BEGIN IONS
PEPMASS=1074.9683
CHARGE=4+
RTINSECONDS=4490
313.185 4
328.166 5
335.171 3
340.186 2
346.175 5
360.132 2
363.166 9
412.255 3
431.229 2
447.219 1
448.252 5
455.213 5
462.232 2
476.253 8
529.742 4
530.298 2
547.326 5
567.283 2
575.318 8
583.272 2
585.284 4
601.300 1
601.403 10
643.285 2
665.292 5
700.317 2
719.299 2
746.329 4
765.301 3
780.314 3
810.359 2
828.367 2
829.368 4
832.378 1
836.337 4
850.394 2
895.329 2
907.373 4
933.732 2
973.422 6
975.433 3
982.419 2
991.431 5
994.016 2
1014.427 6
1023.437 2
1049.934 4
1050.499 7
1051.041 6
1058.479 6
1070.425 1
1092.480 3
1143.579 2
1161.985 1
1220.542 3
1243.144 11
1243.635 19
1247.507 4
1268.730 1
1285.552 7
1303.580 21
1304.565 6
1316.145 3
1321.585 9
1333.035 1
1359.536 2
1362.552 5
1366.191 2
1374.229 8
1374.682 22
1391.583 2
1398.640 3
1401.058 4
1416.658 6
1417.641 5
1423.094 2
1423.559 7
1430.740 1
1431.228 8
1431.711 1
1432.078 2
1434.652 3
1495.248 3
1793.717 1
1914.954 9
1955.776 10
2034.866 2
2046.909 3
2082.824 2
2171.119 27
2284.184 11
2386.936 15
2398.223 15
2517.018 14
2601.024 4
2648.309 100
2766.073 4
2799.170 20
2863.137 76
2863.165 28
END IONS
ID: SGTPELDQYTQTIPTFMC[Carbamidomethyl]QAAYSAC[Carbamidomethyl]IDSHKDDAM[Oxidation]GQDK
Confidence in the match: confident, 99%
Cleavages seen: 21 of 37
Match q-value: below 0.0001
Protein match: DUF7707 domain-containing protein (SMACR_04937, A0A8S8ZJC3)
Species: Sordaria macrospora
Measured neutral mass: 4295.844 Da
Stretches of unproven order: S1-L6, F16-M17, C18-Q19, A21-Y22, S23-I26, S28-H29, A33-M34, G35-K38
Ion assignments: int(PTF-H2O) = 328.166 | int(PEL) = 340.186 | int(PTF) = 346.175 | int(C[Carbamidomethyl]QA) = 360.132 | y(4) = 447.219 | int(PELD) = 455.213 | b(6)-H2O = 567.283 | int(PELDQ) = 583.272 | b(6) = 585.284 | y(6) = 665.292 | b(7) = 700.317 | int(PELDQY) = 746.329 | int(PTFMC[Carbamidomethyl]Q) = 765.301 | y(7) = 780.314 | b(8)-H2O = 810.359 | b(8) = 828.367 | y(8) = 895.329 | b(9)-H2O = 973.422 | y(18)-CH4SO^2 = 982.419 | b(9) = 991.431 | y(18)^2 = 1014.427 | y(9) = 1023.437 | y(19)^2 = 1049.934 | b(10) = 1092.480 | b(11) = 1220.542 | y(11) = 1247.507 | b(12)-H2O = 1303.580 | b(12)-NH3 = 1304.565 | b(12) = 1321.585 | y(23)^2 = 1333.035 | y(12) = 1362.552 | b(13)-H2O = 1416.658 | b(13)-NH3 = 1417.641 | y(25)-H2O^2 = 1423.094 | y(25)-NH3^2 = 1423.559 | y(25)^2 = 1432.078 | b(13) = 1434.652 | y(16) = 1793.717 | y(19)-CH4SO = 2034.866 | y(21) = 2386.936 | y(24) = 2766.073 | y(25)-CH4SO = 2799.170 | y(25) = 2863.165
Probably mixed in: AYGALVYSNLANASTTQNDEIRPGDIISIR [z=3] - b(4) = 363.166 | b(6) = 575.318 | y(5) = 601.403 | y(11) = 1268.730 | y(21) = 2284.184 | y(22) = 2398.223 | y(24) = 2648.309

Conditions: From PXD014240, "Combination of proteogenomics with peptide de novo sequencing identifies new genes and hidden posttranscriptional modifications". The origin of the sample is Sordaria macrospora. Proteins were subjected to digestion with trypsin.